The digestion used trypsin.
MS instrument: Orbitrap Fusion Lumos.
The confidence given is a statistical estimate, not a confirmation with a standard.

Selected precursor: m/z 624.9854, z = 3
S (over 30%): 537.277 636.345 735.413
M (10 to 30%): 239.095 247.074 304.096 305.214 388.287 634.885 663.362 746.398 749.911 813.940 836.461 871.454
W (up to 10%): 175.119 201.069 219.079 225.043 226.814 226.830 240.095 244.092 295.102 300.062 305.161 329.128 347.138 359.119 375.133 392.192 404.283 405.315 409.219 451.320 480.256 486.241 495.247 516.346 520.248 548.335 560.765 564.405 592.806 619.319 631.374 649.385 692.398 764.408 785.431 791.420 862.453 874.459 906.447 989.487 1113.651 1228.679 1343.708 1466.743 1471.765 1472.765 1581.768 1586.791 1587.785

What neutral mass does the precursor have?
Subtract 1.00728 from the m/z and multiply the result by 3: 1871.934 Da.

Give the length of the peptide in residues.
Peptide length = 15 residues.

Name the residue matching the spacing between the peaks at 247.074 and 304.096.
Observed difference: 57.022. Matching residue: glycine (G). Residue mass: 57.021.

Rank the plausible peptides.
#1 MDGADDK[TMTpro]TVVGASFR | 0.99

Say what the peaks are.
mz,ion
636.345,y6
537.277,y5
735.413,y7
836.461,y8
304.096,b3
749.911,y11++
813.940,y13++
871.454,y14++
247.074,b2
634.885,y9++
663.362,internal-DDK[TMTpro]
305.214,intact tag
692.398,y10++
244.092,internal-DGA
359.119,internal-DGAD
548.335,internal-DK[TMTpro]
219.079,a2
175.119,y1
631.374,internal-DK[TMTpro]T-H2O
305.161,y2-NH3
392.192,y3-NH3
347.138,a4
409.219,y3
764.408,internal-DDK[TMTpro]T
480.256,y4
785.431,y12++
649.385,internal-DK[TMTpro]T
520.248,y5-NH3
375.133,b4
560.765,b8-H2O++
862.453,y14-H2O++

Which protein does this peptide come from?
Outer membrane protein beta-barrel domain-containing protein (Bd3340, Q6MI35), residues 106 to 120.

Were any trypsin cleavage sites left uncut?
After K7; 1 in total.

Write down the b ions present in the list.
b2, b3 and b4.

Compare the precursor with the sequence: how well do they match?
Error -1.5 ppm vs. calculated m/z 624.9863.